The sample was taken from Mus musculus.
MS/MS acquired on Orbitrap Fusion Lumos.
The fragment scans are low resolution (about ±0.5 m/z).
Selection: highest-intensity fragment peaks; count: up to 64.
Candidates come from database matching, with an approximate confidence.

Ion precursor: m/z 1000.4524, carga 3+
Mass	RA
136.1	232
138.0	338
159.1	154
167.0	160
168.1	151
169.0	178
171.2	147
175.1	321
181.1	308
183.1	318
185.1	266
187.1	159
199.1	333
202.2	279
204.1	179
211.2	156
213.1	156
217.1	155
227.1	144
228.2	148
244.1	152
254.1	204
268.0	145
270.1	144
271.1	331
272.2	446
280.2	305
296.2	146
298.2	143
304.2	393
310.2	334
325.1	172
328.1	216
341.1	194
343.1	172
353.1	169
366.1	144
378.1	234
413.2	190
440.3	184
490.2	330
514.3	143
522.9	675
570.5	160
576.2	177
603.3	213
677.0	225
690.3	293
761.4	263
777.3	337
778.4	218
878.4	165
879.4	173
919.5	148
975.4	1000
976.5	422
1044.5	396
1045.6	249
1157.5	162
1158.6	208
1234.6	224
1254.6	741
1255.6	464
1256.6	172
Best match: unknown
Observed mass: 2998.335 Da